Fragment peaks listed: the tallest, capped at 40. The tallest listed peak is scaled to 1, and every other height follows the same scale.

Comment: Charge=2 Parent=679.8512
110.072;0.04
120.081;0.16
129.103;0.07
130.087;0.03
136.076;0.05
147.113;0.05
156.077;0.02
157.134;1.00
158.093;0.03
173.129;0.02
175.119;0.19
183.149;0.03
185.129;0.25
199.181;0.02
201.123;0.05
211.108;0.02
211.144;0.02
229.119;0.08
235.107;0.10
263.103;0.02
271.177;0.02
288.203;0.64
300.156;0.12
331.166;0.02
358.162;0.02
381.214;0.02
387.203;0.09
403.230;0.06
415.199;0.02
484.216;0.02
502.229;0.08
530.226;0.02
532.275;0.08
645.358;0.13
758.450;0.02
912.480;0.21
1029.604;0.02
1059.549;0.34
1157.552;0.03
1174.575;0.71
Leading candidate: AIDFD(-18.01)GLIEDLR (probable)
Modified residues: dehydration on D5
Molecular formula: C61H95N15O20
Theoretical neutral mass: 1357.6878 Da
Intensity explained: 87%
Bond coverage: 8 of 11
Observed mass: 1357.688 Da
Order not shown by the fragments: A1-I2, D5-L7
Fragment matches: 175.12 y1, 288.20 y2, 403.23 y3, 532.28 y4, 645.36 y5, 912.48 y8, 1059.55 y9, 1174.58 y10, 185.13 b2, 300.16 b3, 158.09 y1-NH3, 271.18 y2-NH3, 1157.55 y10-NH3, 157.13 a2, 201.12 int ID-CO, 229.12 int ID, 235.11 int DF-CO, 263.10 int DF, 358.16 int IED, 381.21 int D(-18.01)GLI, 415.20 int FD(-18.01)GL, 120.08 Imm-F

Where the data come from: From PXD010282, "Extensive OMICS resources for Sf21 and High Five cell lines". The study covers Spodoptera frugiperda and Trichoplusia ni. Sample conditions: strain: Sf21; material: cells; extract: tryptic peptides, high pH reversed-phase prefractionated; method: MaxQuant Andromeda peak list, HCD FTMS. Digested with trypsin. Where isotope peaks gave a fragment's charge, it was converted to its singly charged m/z.